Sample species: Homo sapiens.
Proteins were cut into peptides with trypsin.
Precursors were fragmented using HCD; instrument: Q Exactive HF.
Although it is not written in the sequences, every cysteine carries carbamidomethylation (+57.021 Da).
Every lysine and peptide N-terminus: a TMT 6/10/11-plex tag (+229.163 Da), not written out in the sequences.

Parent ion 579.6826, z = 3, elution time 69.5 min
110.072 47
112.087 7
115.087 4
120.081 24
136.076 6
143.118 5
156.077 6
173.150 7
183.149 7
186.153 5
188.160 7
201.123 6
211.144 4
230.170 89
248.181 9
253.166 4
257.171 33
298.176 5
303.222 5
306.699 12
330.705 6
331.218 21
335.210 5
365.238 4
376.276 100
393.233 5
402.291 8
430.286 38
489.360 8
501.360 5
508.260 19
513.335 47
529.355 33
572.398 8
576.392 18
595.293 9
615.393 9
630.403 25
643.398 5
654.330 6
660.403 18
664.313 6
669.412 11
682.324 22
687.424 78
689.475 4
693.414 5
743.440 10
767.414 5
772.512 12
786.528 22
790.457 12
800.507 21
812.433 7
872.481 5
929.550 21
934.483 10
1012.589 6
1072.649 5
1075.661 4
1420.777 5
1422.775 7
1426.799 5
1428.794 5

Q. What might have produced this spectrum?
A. YDSSLRPLSIK
Confidence: 0.99

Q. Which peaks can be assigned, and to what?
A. y1 (376.276); y2 (489.360); y3 (576.392); y4 (689.475); y5 (786.528); y9^2+ (615.393); b1 (393.233); b2 (508.260); b3 (595.293); b4 (682.324); b4-18 (664.313); b6-17 (934.483); a1 (365.238); a4 (654.330); internal PLS (298.176); immonium R-17 (112.087); immonium Y (136.076); cleaved tag (230.170)
Apparently also in the isolation window: TVVTGIEM(ox)FHK, 3+, precursor 579.33. Ions: b2 (430.286); y2 (513.335); b3 (529.355); b4 (630.403); y3 (660.403); b5 (687.424); b6 (800.507); b7 (929.550)